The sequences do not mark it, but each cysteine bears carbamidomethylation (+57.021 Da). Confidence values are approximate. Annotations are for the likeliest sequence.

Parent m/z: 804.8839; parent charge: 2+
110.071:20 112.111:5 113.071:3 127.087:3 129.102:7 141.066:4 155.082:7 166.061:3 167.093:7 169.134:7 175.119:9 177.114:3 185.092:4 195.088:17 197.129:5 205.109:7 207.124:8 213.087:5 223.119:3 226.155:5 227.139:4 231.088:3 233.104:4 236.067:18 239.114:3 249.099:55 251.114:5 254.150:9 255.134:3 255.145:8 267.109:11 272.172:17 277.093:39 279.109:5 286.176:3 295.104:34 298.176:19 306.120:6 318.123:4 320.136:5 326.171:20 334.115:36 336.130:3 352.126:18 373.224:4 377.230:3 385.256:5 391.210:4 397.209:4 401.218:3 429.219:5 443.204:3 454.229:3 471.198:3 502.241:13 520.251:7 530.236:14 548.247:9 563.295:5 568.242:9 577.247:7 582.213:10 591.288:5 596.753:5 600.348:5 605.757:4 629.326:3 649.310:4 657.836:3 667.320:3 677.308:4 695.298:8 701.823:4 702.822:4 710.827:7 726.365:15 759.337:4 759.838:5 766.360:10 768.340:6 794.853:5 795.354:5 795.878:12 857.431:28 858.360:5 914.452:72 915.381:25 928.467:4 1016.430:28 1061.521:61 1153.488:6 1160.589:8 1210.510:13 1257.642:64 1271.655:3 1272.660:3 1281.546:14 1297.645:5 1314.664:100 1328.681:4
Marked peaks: y1 at 175.12; y2 at 272.17; y3 at 385.26; y5 at 600.35; y7 at 857.43; y7 2+ at 429.22; y8 at 914.45; y9 at 1061.52; y10 at 1160.59; y11 at 1257.64; y11 2+ at 629.33; y12 at 1314.66; y12 2+ at 657.84; y13 2+ at 726.37; b2 at 295.10; b3 at 352.13; b5 at 548.25; y2-NH3 at 255.15; y12-NH3 at 1297.65; b2-H2O at 277.09; b3-H2O at 334.12; b5-H2O at 530.24; b6-H2O at 677.31; a2 at 267.11; a5 at 520.25; parent-H2O 2+ at 795.88; internal GP-CO at 127.09; internal GP at 155.08; internal HG-CO at 167.09; internal PV-CO at 169.13; internal HG at 195.09; internal PV at 197.13; internal GPV at 254.15; internal HGPV at 391.21; internal GPVF at 401.22; imm H at 110.07
Putative peptide: [Acetyl]-DHGPVFGPCSQLPR - 99%
Precursor mass error: +1.1 ppm
Intensity explained: 59%
Bond coverage: 11 of 13
From protein: Retinaldehyde-binding protein 1 (RLBP1, P12271)
Residues: 29-42
Neutral mass: 1607.753 Da
Residues whose order the peaks leave open: P8-C9, S10-Q11

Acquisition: Sample: Homo sapiens. Enzyme: trypsin. Fragmented using HCD.